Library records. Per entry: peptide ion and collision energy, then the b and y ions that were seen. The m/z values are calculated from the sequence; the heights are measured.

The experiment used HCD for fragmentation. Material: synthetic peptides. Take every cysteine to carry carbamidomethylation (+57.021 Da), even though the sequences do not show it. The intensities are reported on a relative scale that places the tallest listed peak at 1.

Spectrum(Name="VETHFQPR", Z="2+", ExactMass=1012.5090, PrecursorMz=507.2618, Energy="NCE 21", moz=[785.405, 742.352, 684.358, 614.293, 547.299, 467.225, 457.728, 400.230, 393.206, 342.682, 330.166, 272.172, 229.118, 175.119], RelativeIntensity=[0.28, 0.12, 0.11, 0.08, 0.26, 0.13, 0.18, 0.13, 1.00, 0.24, 0.04, 0.14, 0.17, 0.02], assignment=["y6", "b6", "y5", "b5", "y4", "b4", "y7++", "y3", "y6++", "y5++", "b3", "y2", "b2", "y1"])

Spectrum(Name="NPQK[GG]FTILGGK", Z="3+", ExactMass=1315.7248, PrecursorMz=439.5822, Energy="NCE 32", moz=[977.578, 943.500, 830.416, 735.440, 729.368, 601.848, 588.372, 582.299, 489.293, 487.324, 374.240, 368.224, 340.162, 261.156, 244.166, 212.103, 204.134, 187.624, 147.113], RelativeIntensity=[0.02, 0.01, 0.03, 0.11, 0.02, 0.07, 0.26, 0.03, 0.01, 0.33, 1.00, 0.01, 0.07, 0.89, 0.03, 0.04, 0.25, 0.06, 0.16], assignment=["y8", "b7", "b6", "y7", "b5", "y10++", "y6", "b4", "y8++", "y5", "y4", "y7++", "b3", "y3", "y5++", "b2", "y2", "y4++", "y1"])

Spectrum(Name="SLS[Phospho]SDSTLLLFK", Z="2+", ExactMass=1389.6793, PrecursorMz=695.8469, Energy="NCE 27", moz=[1023.572, 936.540, 821.513, 734.481, 633.433, 570.181, 520.349, 407.265, 368.122, 294.181, 201.123, 147.113], RelativeIntensity=[1.00, 0.64, 0.55, 0.15, 0.14, 0.02, 0.32, 0.52, 0.22, 0.89, 0.05, 0.32], assignment=["y9", "y8", "y7", "y6", "y5", "b5", "y4", "y3", "b3", "y2", "b2", "y1"])

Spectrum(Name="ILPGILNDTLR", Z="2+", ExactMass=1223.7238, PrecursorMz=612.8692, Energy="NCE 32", moz=[998.563, 901.510, 844.489, 731.405, 618.321, 556.327, 504.278, 499.785, 389.251, 381.250, 227.175, 175.119], RelativeIntensity=[0.33, 0.22, 0.08, 0.28, 0.19, 0.02, 0.04, 1.00, 0.07, 0.04, 0.07, 0.03], assignment=["y9", "y8", "y7", "y6", "y5", "y10++", "y4", "y9++", "y3", "b4", "b2", "y1"])

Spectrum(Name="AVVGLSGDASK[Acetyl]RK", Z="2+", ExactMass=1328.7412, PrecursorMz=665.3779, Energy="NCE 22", moz=[1060.575, 890.469, 803.437, 746.416, 699.367, 631.389, 580.325, 530.791, 527.319, 440.287, 327.203, 270.181, 171.113], RelativeIntensity=[0.18, 0.52, 0.25, 0.07, 0.29, 0.39, 1.00, 0.37, 0.07, 0.13, 0.17, 0.05, 0.08], assignment=["y10", "y8", "y7", "y6", "b8", "y5", "y11++", "y10++", "b6", "b5", "b4", "b3", "b2"])

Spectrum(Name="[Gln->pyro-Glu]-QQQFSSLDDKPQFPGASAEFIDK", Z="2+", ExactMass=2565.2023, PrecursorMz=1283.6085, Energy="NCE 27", moz=[1964.960, 1764.844, 1757.813, 1649.817, 1534.790, 1532.702, 1406.695, 1385.633, 1309.642, 1181.584, 1164.063, 1100.034, 1034.515, 1026.500, 982.984, 939.468, 937.463, 917.400, 882.926, 825.412, 809.404, 802.373, 767.899, 722.372, 703.851, 689.289, 651.335, 602.257, 522.292, 515.225, 375.224, 368.156, 262.140, 240.098, 147.113], RelativeIntensity=[0.04, 0.09, 0.06, 0.16, 0.18, 0.30, 1.00, 0.11, 0.03, 0.23, 0.03, 0.14, 0.96, 0.19, 0.10, 0.07, 0.05, 0.04, 0.07, 0.26, 0.15, 0.04, 0.19, 0.09, 0.05, 0.04, 0.11, 0.34, 0.25, 0.59, 0.14, 0.48, 0.27, 0.04, 0.17], assignment=["y18", "y16", "b16", "y15", "y14", "b13", "y13", "b12", "y12", "y11", "y21++", "y20++", "y10", "y19++", "y18++", "y17++", "y9", "b8", "y16++", "y15++", "y7", "b7", "y14++", "y6", "y13++", "b6", "y5", "b5", "y4", "b4", "y3", "b3", "y2", "b2", "y1"])

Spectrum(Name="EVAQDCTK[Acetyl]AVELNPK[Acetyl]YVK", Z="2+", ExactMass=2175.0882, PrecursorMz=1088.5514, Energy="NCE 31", moz=[1748.889, 1633.862, 1473.831, 1372.783, 1202.678, 1131.641, 1032.572, 903.530, 790.446, 676.403, 543.241, 409.245, 300.155, 246.181, 229.118, 147.113], RelativeIntensity=[0.07, 0.06, 0.16, 0.26, 0.66, 0.51, 0.66, 0.28, 0.46, 1.00, 0.06, 0.24, 0.07, 0.04, 0.12, 0.04], assignment=["y14", "y13", "y12", "y11", "y10", "y9", "y8", "y7", "y6", "y5", "b5", "y3", "b3", "y2", "b2", "y1"])

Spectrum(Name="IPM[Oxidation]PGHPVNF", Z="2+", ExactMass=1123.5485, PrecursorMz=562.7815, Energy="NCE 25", moz=[1011.472, 959.477, 914.419, 767.383, 649.313, 506.239, 480.242, 476.250, 457.713, 423.221, 373.686, 358.180, 280.129, 211.144, 166.086], RelativeIntensity=[0.04, 0.03, 0.08, 0.22, 0.16, 1.00, 0.22, 0.15, 0.06, 0.14, 0.02, 0.05, 0.19, 0.06, 0.38], assignment=["y9", "b9", "y8", "y7", "b6", "y9++", "b9++", "y4", "y8++", "b8++", "b7++", "b3", "y2", "b2", "y1"])

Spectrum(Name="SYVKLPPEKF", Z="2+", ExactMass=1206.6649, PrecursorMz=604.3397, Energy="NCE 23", moz=[1042.593, 957.577, 914.498, 858.508, 785.456, 730.413, 688.403, 617.329, 591.350, 560.824, 521.800, 520.277, 479.292, 478.266, 429.758, 350.171, 294.181, 251.103, 166.086], RelativeIntensity=[0.03, 0.29, 0.45, 0.28, 0.03, 0.27, 0.10, 1.00, 0.74, 0.06, 0.17, 0.06, 0.25, 0.12, 0.05, 0.21, 0.19, 0.40, 0.12], assignment=["b9", "y8", "b8", "y7", "b7", "y6", "b6", "y5", "b5", "y9++", "b9++", "y4", "y8++", "b4", "y7++", "b3", "y2", "b2", "y1"])

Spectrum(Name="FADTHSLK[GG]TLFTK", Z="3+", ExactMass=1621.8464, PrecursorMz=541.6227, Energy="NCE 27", moz=[1228.632, 1051.615, 964.583, 851.499, 772.362, 738.396, 702.878, 688.354, 659.278, 645.364, 614.820, 609.361, 594.840, 572.246, 558.278, 526.311, 507.754, 426.253, 395.229, 334.140, 330.143, 248.160, 219.113, 147.113], RelativeIntensity=[0.01, 0.08, 0.02, 0.06, 0.02, 0.98, 1.00, 0.01, 0.01, 0.20, 0.01, 0.11, 0.12, 0.01, 0.01, 0.02, 0.03, 0.02, 0.07, 0.03, 0.01, 0.08, 0.23, 0.05], assignment=["b10", "y8", "y7", "y6", "b7", "y12++", "y11++", "b11++", "b6", "y10++", "b10++", "y5", "y9++", "b5", "b9++", "y8++", "b8++", "y6++", "y3", "b3", "b6++", "y2", "b2", "y1"])

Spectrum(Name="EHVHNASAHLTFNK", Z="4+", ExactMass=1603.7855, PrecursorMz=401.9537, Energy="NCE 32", moz=[988.521, 917.484, 846.385, 775.348, 759.415, 688.316, 622.356, 620.315, 617.279, 551.786, 548.768, 509.272, 503.236, 494.764, 459.246, 446.902, 423.696, 415.730, 413.879, 408.224, 388.178, 380.211, 366.177, 344.662, 328.486, 311.682, 309.143, 267.109, 261.156, 147.113, 131.081], RelativeIntensity=[0.01, 0.05, 0.14, 0.06, 0.09, 0.05, 0.42, 0.03, 0.05, 0.06, 0.04, 1.00, 0.16, 0.09, 0.20, 0.04, 0.04, 0.10, 0.11, 0.54, 0.23, 0.24, 0.39, 0.10, 0.03, 0.01, 0.16, 0.49, 0.96, 0.46, 0.04], assignment=["y9", "y8", "b8", "b7", "y6", "b6", "y5", "y11++", "b5", "y10++", "b10++", "y4", "b4", "y9++", "y8++", "y12+++", "b8++", "y7++", "y11+++", "y3", "b7++", "y6++", "b3", "b6++", "b9+++", "y5++", "b5++", "b2", "y2", "y1", "y2++"])

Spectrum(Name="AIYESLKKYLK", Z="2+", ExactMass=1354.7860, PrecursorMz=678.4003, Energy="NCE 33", moz=[1209.688, 1171.672, 1096.604, 1008.609, 933.540, 879.566, 792.534, 679.450, 677.350, 642.882, 605.348, 586.340, 564.266, 551.355, 504.808, 477.234, 440.287, 423.260, 396.771, 348.192, 260.197, 185.128, 147.113], RelativeIntensity=[0.11, 0.69, 0.10, 0.45, 0.06, 0.63, 0.18, 0.27, 0.03, 0.19, 0.04, 1.00, 0.07, 0.38, 0.14, 0.07, 0.15, 0.24, 0.01, 0.21, 0.22, 0.52, 0.41], assignment=["b10", "y9", "b9", "y8", "b8", "y7", "y6", "y5", "b6", "y10++", "b10++", "y9++", "b5", "y4", "y8++", "b4", "y7++", "y3", "y6++", "b3", "y2", "b2", "y1"])